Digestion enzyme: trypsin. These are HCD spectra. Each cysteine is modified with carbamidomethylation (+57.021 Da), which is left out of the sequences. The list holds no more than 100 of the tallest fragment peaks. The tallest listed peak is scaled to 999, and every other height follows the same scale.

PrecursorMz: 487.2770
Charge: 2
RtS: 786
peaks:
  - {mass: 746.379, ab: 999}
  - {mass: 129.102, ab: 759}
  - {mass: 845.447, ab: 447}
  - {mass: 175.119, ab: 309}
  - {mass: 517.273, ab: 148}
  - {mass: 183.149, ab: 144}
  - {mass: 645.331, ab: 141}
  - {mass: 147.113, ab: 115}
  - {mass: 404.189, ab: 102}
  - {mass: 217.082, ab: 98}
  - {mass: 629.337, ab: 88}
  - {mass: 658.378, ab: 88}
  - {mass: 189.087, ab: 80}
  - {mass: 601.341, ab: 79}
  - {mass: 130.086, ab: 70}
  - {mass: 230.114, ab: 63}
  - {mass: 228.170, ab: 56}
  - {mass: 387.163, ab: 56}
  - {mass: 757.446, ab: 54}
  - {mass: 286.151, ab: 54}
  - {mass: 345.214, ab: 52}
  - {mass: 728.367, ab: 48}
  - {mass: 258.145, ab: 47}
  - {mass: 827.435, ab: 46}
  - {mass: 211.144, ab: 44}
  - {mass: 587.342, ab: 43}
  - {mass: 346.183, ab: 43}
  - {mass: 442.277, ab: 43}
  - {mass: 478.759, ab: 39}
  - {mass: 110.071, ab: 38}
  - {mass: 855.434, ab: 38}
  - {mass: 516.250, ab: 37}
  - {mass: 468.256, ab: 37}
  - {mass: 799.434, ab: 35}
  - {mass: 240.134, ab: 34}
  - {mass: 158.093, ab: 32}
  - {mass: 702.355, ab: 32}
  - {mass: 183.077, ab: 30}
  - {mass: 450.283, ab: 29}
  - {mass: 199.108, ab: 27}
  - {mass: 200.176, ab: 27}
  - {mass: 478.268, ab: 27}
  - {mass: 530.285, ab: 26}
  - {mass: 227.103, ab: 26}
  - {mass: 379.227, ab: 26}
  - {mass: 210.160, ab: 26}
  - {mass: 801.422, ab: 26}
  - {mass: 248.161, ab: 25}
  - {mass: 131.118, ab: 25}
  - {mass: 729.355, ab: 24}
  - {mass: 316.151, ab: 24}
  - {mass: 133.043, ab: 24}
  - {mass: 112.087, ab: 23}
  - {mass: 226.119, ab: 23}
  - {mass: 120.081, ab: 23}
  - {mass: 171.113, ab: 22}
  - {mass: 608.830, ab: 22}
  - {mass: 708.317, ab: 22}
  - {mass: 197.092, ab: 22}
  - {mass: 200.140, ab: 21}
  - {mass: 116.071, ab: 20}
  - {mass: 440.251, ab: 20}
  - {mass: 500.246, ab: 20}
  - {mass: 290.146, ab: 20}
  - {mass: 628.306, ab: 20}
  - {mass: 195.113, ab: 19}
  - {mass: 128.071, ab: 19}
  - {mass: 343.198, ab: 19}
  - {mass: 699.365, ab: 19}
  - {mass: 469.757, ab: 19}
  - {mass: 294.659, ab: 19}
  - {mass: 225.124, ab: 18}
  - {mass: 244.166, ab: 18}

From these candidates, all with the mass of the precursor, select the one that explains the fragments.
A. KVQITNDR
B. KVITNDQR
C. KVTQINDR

C, peptide KVTQINDR. Matched b and y ions by option: 7 for A, 5 for B and 9 for C.

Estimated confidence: confident
Fragment annotation: y(6) = 746.379, y(7) = 845.447, y(1) = 175.119, y(4) = 517.273, y(5) = 645.331, y(3) = 404.189, int. TQ = 230.114, b(2) = 228.170, y(3)-17 = 387.163, y(6)-18 = 728.367, y(7)-18 = 827.435, b(2)-17 = 211.144, p-17^2+ = 478.759, b(7) = 799.434, y(1)-17 = 158.093, a(2) = 200.176, p-18^2+ = 478.268, b(2)-18 = 210.160, y(6)-17 = 729.355, immonium R-17 = 112.087, b(4)-17 = 440.251, y(4)-17 = 500.246, y(2) = 290.146, y(5)-17 = 628.306, int. TQI = 343.198